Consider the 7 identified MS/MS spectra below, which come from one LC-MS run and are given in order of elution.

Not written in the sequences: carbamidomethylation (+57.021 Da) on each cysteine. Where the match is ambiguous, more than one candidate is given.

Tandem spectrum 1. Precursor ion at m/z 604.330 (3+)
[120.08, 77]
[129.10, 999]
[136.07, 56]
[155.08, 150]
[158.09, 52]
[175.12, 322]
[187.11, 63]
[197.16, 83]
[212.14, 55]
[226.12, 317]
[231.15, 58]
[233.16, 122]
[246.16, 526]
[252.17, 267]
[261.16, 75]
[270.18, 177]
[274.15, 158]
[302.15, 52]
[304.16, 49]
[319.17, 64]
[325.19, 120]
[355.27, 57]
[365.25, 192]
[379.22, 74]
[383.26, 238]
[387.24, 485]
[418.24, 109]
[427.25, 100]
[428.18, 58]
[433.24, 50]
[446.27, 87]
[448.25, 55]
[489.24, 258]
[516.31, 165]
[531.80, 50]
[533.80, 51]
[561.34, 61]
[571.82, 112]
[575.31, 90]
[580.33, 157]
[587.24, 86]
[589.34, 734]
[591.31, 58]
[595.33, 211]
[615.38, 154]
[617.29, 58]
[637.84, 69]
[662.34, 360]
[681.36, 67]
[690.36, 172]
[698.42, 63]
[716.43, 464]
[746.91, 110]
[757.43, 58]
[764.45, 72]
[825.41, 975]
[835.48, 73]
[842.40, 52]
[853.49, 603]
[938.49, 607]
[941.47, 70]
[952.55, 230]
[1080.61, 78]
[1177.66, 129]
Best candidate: (+43.01)-KFLSDPQVHTVLVER
ID confidence: 99%
From protein: Cytoplasmic dynein 1 heavy chain 1 (DYNC1H1, Q14204)
Order not shown by the fragments: K1-F2, S4-D5, L12-V13
Assignments: 120.08 -> Imm-F, 158.09 -> y1-NH3, 175.12 -> y1, 302.15 -> b2-NH3, 304.16 -> y2, 319.17 -> b2, 325.19 -> PQV internal, 418.24 -> y7-H2O 2+, 427.25 -> y7 2+, 428.18 -> SDPQ internal, 516.31 -> y4, 531.80 -> y9-H2O 2+, 580.33 -> y10-H2O 2+, 589.34 -> y10 2+, 615.38 -> y5, 617.29 -> b5-NH3, 637.84 -> y11-H2O 2+, 681.36 -> y12-H2O 2+, 690.36 -> y12 2+, 698.42 -> y6-H2O, 716.43 -> y6, 746.91 -> y13 2+, 835.48 -> y7-H2O, 842.40 -> b7-NH3, 853.49 -> y7, 941.47 -> b8-NH3, 952.55 -> y8, 1080.61 -> y9, 1177.66 -> y10

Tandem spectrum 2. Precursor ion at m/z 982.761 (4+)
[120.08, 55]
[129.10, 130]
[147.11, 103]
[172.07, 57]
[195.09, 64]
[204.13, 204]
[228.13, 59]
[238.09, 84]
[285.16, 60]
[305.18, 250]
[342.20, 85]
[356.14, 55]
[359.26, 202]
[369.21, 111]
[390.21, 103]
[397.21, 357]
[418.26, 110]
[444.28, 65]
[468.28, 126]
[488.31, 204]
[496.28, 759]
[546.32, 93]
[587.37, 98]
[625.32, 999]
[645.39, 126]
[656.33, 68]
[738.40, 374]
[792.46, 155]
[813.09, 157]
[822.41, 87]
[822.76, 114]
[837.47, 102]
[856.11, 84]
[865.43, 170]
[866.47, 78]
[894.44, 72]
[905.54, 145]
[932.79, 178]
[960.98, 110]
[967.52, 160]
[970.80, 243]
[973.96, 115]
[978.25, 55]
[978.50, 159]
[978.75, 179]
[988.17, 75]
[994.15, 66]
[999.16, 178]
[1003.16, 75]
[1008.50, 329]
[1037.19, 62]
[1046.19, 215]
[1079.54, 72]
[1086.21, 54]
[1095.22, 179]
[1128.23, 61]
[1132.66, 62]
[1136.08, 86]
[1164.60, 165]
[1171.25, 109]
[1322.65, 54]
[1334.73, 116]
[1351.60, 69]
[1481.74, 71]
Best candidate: ELQREPLTPEEVQSVREHLGHESDNLLFVQITGK
ID confidence: 99%
From protein: Anamorsin (CIAPIN1, Q6FI81)
Order not shown by the fragments: E1-E5, P6-L7, P9-E11, V12-H18, H21-E22
Assignments: 120.08 -> Imm-F, 129.10 -> y1-H2O, 147.11 -> y1, 204.13 -> y2, 305.18 -> y3, 356.14 -> PEE internal, 418.26 -> y4, 546.32 -> y5, 645.39 -> y6, 656.33 -> b5, 792.46 -> y7, 865.43 -> b22 3+, 866.47 -> b7, 894.44 -> b23 3+, 905.54 -> y8, 932.79 -> b24 3+, 967.52 -> b8, 970.80 -> b25 3+, 978.25 -> parent-H2O 4+, 978.50 -> parent-NH3 4+, 978.75 -> parent-NH3 4+ 13C, 1008.50 -> b26 3+, 1046.19 -> b27 3+, 1079.54 -> b18 2+, 1095.22 -> b28 3+, 1128.23 -> b29 3+, 1132.66 -> y10, 1136.08 -> b19 2+, 1164.60 -> b20 2+, 1322.65 -> b11, 1334.73 -> y12

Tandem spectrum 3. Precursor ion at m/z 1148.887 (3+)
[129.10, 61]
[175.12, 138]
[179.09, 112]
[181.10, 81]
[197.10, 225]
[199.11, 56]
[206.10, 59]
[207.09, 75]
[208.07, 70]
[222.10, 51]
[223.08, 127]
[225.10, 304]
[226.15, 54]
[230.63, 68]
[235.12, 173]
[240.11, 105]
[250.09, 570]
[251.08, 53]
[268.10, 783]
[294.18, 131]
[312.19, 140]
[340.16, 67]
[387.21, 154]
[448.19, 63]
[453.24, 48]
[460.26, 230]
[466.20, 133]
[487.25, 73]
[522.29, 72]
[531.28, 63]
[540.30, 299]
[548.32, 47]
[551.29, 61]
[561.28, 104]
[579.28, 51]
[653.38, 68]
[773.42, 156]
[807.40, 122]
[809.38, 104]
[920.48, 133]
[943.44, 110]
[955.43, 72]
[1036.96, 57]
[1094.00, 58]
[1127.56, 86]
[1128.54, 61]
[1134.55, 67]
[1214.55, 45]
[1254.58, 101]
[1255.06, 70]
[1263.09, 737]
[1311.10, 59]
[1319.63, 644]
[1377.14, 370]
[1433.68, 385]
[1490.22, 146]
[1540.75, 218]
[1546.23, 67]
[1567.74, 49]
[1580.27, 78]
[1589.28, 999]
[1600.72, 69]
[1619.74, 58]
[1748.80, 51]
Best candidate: (+43.01)-SHPTILDIPNQLYYEGELQACADVVDRER
ID confidence: 99%
From protein: Helicase MOV-10 (MOV10, Q9HCE1)
Order not shown by the fragments: S1-H2, N10-L12, Y14-E15, G16-D23, V24-D26, R27-E28
Assignments: 175.12 -> y1, 181.10 -> PT-H2O internal, 199.11 -> PT internal, 230.63 -> y3 2+, 235.12 -> HP internal, 240.11 -> a2, 250.09 -> b2-H2O, 268.10 -> b2, 294.18 -> PTI-H2O internal, 312.19 -> PTI internal, 340.16 -> PNQ internal, 387.21 -> y6 2+, 448.19 -> b4-H2O, 453.24 -> IPNQ internal, 460.26 -> y3, 466.20 -> b4, 540.30 -> PTILD internal, 551.29 -> a5, 561.28 -> b5-H2O, 579.28 -> b5, 653.38 -> PTILDI internal, 773.42 -> y6, 807.40 -> b7, 809.38 -> y14 2+, 920.48 -> b8, 955.43 -> y16 2+, 1036.96 -> y17 2+, 1214.55 -> y20 2+, 1254.58 -> y21-NH3 2+, 1263.09 -> y21 2+, 1311.10 -> y22-NH3 2+, 1319.63 -> y22 2+, 1377.14 -> y23 2+, 1433.68 -> y24 2+, 1490.22 -> y25 2+, 1540.75 -> y26 2+, 1580.27 -> y27-H2O 2+, 1589.28 -> y27 2+, 1600.72 -> y14-NH3

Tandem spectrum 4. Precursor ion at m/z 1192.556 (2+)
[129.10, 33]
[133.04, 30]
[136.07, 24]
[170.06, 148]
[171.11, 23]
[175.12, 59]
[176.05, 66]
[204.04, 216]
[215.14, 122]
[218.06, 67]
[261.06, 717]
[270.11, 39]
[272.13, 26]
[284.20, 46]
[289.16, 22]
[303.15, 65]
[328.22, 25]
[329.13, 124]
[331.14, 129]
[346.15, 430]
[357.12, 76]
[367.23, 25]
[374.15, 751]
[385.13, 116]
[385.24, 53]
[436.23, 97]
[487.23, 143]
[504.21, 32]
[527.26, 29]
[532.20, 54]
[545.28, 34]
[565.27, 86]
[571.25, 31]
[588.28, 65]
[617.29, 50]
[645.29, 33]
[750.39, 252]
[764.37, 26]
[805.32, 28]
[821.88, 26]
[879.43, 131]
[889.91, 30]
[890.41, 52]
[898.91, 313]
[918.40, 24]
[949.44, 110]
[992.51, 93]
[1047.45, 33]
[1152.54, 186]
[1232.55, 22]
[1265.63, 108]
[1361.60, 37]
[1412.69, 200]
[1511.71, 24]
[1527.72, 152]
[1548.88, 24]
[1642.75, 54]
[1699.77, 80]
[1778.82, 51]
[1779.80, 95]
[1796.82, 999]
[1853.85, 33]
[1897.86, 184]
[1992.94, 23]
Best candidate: (+43.01)-CGILTPGDDFLCLEGKEFNR
ID confidence: 99%
From protein: Plasma membrane calcium-transporting ATPase 4 (ATP2B4, P23634)
Order not shown by the fragments: G15-K16
Assignments: 133.04 -> Imm-C(cam), 171.11 -> GI internal, 175.12 -> y1, 176.05 -> a1, 204.04 -> b1, 215.14 -> LT internal, 261.06 -> b2, 270.11 -> PGD internal, 272.13 -> y2-NH3, 284.20 -> GIL internal, 289.16 -> y2, 328.22 -> ILT internal, 346.15 -> a3, 374.15 -> b3, 385.13 -> PGDD internal, 385.24 -> GILT internal, 436.23 -> y3, 487.23 -> b4, 532.20 -> PGDDF internal, 565.27 -> y4, 588.28 -> b5, 645.29 -> PGDDFL internal, 750.39 -> y6, 764.37 -> y12 2+, 821.88 -> y13 2+, 879.43 -> y7, 889.91 -> y15-H2O 2+, 890.41 -> y15-NH3 2+, 898.91 -> y15 2+, 949.44 -> y16 2+, 992.51 -> y8, 1152.54 -> y9, 1232.55 -> b11, 1265.63 -> y10, 1412.69 -> y11, 1527.72 -> y12, 1642.75 -> y13, 1699.77 -> y14, 1778.82 -> y15-H2O, 1779.80 -> y15-NH3, 1796.82 -> y15, 1897.86 -> y16, 1992.94 -> y17-H2O

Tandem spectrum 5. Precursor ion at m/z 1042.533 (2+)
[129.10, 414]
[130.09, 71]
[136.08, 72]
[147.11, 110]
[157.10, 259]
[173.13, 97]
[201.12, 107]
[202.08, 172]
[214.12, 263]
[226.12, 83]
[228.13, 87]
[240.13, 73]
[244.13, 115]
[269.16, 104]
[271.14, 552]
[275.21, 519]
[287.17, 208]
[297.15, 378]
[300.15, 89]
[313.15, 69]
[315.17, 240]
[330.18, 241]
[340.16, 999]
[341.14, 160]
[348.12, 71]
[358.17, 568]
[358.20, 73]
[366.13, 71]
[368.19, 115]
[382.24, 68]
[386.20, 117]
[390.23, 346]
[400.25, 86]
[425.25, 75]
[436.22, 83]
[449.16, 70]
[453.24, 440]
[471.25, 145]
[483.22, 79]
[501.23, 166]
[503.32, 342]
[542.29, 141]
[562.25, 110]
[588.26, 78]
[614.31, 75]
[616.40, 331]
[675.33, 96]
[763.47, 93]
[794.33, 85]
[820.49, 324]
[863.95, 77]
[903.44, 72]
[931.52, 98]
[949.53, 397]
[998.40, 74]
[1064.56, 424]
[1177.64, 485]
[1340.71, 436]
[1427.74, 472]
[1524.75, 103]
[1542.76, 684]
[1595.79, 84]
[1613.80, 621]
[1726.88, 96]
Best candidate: (+43.01)-LGGSLADSYLDEGFLLDKK
ID confidence: 99%
From protein: T-complex protein 1 subunit beta (CCT2, P78371)
Order not shown by the fragments: none
Assignments: 129.10 -> a1, 130.09 -> y1-NH3, 136.08 -> Imm-Y, 147.11 -> y1, 157.10 -> b1, 173.13 -> SL-CO internal, 201.12 -> SL internal, 202.08 -> GGS internal, 214.12 -> b2, 244.13 -> DK internal, 271.14 -> b3, 275.21 -> y2, 300.15 -> LAD internal, 315.17 -> GGSL internal, 330.18 -> a4, 340.16 -> b4-H2O, 348.12 -> DSY-H2O internal, 358.17 -> b4, 366.13 -> DSY internal, 390.23 -> y3, 449.16 -> DEGF internal, 453.24 -> b5-H2O, 471.25 -> b5, 503.32 -> y4, 542.29 -> b6, 616.40 -> y5, 763.47 -> y6, 820.49 -> y7, 863.95 -> y15 2+, 931.52 -> y8-H2O, 949.53 -> y8, 1064.56 -> y9, 1177.64 -> y10, 1340.71 -> y11, 1427.74 -> y12, 1524.75 -> y13-H2O, 1542.76 -> y13, 1595.79 -> y14-H2O, 1613.80 -> y14, 1726.88 -> y15

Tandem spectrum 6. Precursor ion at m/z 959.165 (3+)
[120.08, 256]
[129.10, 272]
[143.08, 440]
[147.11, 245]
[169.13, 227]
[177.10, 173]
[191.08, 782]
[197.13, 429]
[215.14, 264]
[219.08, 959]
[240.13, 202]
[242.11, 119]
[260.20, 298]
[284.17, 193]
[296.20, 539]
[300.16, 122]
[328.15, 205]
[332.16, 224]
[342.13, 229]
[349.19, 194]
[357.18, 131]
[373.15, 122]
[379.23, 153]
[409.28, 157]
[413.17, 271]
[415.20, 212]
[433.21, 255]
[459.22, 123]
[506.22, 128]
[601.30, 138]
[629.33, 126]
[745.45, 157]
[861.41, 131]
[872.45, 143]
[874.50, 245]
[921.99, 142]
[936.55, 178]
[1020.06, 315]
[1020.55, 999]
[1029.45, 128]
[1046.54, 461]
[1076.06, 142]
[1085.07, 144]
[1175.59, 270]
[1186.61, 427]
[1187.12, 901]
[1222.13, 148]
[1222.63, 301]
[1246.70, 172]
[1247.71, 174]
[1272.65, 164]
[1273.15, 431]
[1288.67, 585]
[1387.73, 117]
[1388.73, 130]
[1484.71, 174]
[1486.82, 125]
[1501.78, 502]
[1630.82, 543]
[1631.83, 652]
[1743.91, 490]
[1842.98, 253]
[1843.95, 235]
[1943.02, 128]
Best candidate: SMITAGFEPVVIENVLEGDELRTDLK
ID confidence: 99%
From protein: O-phosphoseryl-tRNA(Sec) selenium transferase (SEPSECS, Q9HD40)
Order not shown by the fragments: S1-M2, G6-E8, P9-V10, G18-D19, L21-D24
Assignments: 120.08 -> Imm-F, 129.10 -> y1-H2O, 147.11 -> y1, 169.13 -> PV-CO internal, 191.08 -> a2, 197.13 -> PV internal, 215.14 -> IT internal, 219.08 -> b2, 260.20 -> y2, 296.20 -> PVV internal, 300.16 -> LEG internal, 332.16 -> b3, 357.18 -> IEN internal, 409.28 -> PVVI internal, 415.20 -> b4-H2O, 433.21 -> b4, 745.45 -> y6, 872.45 -> y15 2+, 874.50 -> y7, 921.99 -> y16 2+, 1020.06 -> y18 2+, 1046.54 -> y9, 1076.06 -> y19-NH3 2+, 1175.59 -> y10, 1186.61 -> y21 2+, 1187.12 -> y21 2+ 13C, 1222.13 -> y22 2+, 1222.63 -> y22 2+ 13C, 1272.65 -> y23 2+, 1273.15 -> y23 2+ 13C, 1288.67 -> y11, 1387.73 -> y12, 1388.73 -> y12 13C, 1501.78 -> y13, 1630.82 -> y14, 1631.83 -> y14 13C, 1743.91 -> y15, 1842.98 -> y16

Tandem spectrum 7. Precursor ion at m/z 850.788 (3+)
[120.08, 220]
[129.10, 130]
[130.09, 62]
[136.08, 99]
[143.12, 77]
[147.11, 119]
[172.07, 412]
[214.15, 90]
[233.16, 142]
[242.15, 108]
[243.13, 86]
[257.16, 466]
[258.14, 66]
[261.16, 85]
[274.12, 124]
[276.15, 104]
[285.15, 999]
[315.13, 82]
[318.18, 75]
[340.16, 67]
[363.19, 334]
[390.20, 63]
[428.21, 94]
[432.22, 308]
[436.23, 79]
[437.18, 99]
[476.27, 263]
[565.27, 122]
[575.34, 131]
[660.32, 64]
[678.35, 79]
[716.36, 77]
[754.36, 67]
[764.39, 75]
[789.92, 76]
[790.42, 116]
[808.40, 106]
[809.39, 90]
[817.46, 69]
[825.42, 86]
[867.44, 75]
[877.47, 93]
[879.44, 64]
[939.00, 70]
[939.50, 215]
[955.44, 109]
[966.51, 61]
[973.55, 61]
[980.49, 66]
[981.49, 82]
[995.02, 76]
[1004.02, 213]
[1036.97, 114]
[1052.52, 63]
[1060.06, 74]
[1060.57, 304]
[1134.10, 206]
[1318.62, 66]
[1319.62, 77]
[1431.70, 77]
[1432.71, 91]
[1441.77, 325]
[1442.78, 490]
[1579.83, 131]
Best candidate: (+43.01)-AGLFLEGQIHPELEGVEIVISEK
ID confidence: 99%
Order not shown by the fragments: A1-G2, L5-E6, G7-I9, P11-E14, G15-V16, E17-I18
Assignments: 120.08 -> Imm-F, 129.10 -> y1-H2O, 130.09 -> y1-NH3, 147.11 -> y1, 172.07 -> b2, 214.15 -> QI-CO internal, 233.16 -> LF-CO internal, 242.15 -> QI internal, 243.13 -> LE internal, 257.16 -> a3, 258.14 -> y2-H2O, 261.16 -> LF internal, 276.15 -> y2, 285.15 -> b3, 315.13 -> EGQ internal, 318.18 -> GLF internal, 363.19 -> y3, 390.20 -> FLE internal, 428.21 -> LEGQ internal, 432.22 -> b4, 436.23 -> GQIH internal, 476.27 -> y4, 575.34 -> y5, 716.36 -> b13-NH3 2+, 789.92 -> y14 2+, 790.42 -> y14 2+ 13C, 817.46 -> y7, 867.44 -> b16 2+, 939.00 -> y17 2+, 973.55 -> y9, 1060.06 -> y19 2+, 1441.77 -> y13, 1442.78 -> y13 13C

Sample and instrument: The biological material was derived from Homo sapiens. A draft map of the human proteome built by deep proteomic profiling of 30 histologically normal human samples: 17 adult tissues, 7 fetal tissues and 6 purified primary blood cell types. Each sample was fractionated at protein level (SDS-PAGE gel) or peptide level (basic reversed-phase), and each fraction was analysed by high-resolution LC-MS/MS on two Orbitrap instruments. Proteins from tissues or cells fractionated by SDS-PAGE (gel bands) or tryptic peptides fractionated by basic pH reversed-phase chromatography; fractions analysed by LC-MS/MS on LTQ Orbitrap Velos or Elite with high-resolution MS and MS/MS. Experimental condition: clinical group: histologically normal; time: fetal; material: testis; extract: basic reversed-phase peptide fractionation; method: basic reversed-phase fractionation, LTQ Orbitrap Elite; fraction: 10. Protein digestion was performed with trypsin. Dissociation method: HCD.